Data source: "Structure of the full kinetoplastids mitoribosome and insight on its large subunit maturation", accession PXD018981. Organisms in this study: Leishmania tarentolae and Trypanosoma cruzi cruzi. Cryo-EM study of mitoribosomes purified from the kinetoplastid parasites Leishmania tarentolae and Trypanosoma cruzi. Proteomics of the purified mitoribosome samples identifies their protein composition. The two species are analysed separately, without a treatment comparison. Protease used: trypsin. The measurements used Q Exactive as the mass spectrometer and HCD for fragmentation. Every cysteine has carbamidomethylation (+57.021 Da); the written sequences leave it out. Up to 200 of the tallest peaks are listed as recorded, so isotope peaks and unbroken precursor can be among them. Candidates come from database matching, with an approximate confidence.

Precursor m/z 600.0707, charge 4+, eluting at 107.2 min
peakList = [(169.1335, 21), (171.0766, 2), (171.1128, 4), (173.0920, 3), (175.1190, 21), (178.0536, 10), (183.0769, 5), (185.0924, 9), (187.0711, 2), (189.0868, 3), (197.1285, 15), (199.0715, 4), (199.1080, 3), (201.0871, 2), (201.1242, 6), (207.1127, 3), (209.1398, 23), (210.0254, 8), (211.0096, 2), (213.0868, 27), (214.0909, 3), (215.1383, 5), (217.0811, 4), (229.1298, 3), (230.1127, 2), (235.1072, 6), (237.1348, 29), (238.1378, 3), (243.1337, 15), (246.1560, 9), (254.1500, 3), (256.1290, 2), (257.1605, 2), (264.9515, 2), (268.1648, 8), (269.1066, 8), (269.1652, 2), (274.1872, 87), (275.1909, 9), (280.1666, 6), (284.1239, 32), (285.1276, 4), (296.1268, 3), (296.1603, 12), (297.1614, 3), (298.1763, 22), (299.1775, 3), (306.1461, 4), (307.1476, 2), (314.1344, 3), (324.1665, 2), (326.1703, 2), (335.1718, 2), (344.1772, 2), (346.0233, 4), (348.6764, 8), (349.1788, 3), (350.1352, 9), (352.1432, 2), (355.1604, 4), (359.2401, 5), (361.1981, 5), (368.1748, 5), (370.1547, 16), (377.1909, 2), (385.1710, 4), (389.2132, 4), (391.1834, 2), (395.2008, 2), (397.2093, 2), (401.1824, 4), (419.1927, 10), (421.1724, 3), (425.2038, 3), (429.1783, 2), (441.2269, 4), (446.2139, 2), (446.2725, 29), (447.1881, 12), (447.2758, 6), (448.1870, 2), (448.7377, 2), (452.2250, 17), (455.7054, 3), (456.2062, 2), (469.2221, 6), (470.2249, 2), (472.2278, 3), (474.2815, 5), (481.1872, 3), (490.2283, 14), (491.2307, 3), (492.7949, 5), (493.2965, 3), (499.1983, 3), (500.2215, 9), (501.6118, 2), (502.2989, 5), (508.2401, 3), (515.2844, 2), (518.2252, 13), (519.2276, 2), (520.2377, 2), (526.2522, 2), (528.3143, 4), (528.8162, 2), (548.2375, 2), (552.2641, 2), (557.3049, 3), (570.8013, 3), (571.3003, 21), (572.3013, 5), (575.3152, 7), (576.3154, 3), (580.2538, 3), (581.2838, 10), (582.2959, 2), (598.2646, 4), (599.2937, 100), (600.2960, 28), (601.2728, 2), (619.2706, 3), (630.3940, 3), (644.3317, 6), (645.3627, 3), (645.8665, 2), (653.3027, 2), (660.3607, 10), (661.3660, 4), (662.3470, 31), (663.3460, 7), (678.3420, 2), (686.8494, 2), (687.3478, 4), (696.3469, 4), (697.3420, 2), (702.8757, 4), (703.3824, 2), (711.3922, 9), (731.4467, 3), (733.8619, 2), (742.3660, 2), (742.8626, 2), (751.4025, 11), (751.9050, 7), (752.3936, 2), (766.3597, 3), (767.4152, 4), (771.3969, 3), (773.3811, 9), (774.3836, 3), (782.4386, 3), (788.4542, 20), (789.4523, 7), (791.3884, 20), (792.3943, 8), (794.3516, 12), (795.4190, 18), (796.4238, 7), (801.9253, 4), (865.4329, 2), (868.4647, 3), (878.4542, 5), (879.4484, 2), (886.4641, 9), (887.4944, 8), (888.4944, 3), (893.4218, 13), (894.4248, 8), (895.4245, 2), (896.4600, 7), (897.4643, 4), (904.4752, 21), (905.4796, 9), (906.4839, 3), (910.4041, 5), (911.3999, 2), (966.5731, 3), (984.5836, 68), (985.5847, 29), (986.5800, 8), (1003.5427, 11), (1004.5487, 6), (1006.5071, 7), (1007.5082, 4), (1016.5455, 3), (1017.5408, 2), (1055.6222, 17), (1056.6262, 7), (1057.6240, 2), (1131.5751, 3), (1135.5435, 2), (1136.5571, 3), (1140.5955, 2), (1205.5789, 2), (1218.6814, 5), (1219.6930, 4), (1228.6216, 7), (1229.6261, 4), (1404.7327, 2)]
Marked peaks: 175.1190 is y1 +R; 274.1872 is y2 +V; 389.2132 is y3 +D; 502.2989 is y4 +L; 630.3940 is y5 +K; 731.4467 is y6 +T; 788.4542 is y7 +G; 984.5836 is y9 +PV; 492.7949 is y9++; 1055.6222 is y10 +A; 528.3143 is y10++; 1218.6814 is y11 +Y; 645.3627 is y12++ +A; 702.8757 is y13++ +D; 751.4025 is y14++ +P; 801.9253 is y15++ +T; 237.1348 is b2 +HV; 324.1665 is b3 +S; 395.2008 is b4 +A; 452.2250 is b5 +G; 696.3469 is b7 +FP; 348.6764 is b7++; 795.4190 is b8 +V; 896.4600 is b9 +T; 448.7377 is b9++; 257.1605 is y2-NH3; 966.5731 is y9-H2O; 377.1909 is b4-H2O; 581.2838 is b6-H2O; 678.3420 is b7-H2O; 878.4542 is b9-H2O; 209.1398 is a2; 767.4152 is a8; 868.4647 is a9; 254.1500 is internal PVG; 268.1648 is internal APV; 280.1666 is internal PVT-H2O; 284.1239 is internal PDA; 298.1763 is internal PVT; 306.1461 is internal AYA; 314.1344 is internal TPD; 350.1352 is internal DAY; 385.1710 is internal TPDA; 421.1724 is internal DAYA; 447.1881 is internal PDAY; 518.2252 is internal PDAYA; 238.1378 is b2 isotope; 269.1652 is internal APV isotope; 275.1909 is y2 isotope; 285.1276 is internal PDA isotope; 299.1775 is internal PVT isotope; 349.1788 is b7++ isotope; 448.1870 is internal PDAY isotope; 493.2965 is y9++ isotope; 519.2276 is internal PDAYA isotope; 528.8162 is y10++ isotope; 645.8665 is y12++ isotope; 703.3824 is y13++ isotope; 751.9050 is y14++ isotope; 789.4523 is y7 isotope; 796.4238 is b8 isotope; 897.4643 is b9 isotope; 985.5847 is y9 isotope; 986.5800 is y9 2nd isotope; 1056.6262 is y10 isotope; 1057.6240 is y10 2nd isotope; 1219.6930 is y11 isotope
Candidates, best first:
1. HVSAGFPVTPDAYAPVGTKLDVR: secure
PTMs: none; Calculated mass: 2396.2488 Da; Bonds covered: 19 of 22; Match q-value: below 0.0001; Protein match: Large ribosomal subunit protein uL3m (LtaPh_2900300, A0A640KS05); Organism: Leishmania tarentolae; Measured neutral mass: 2396.254 Da; Residues whose order the peaks leave open: H1-V2, F6-P7, P15-V16
Likely also present: HRETEQEVQWLWR [z=3] - 361.1981 is y2; 474.2815 is y3; 653.3027 is b5; 660.3607 is y4; 887.4944 is y6; 910.4041 is b7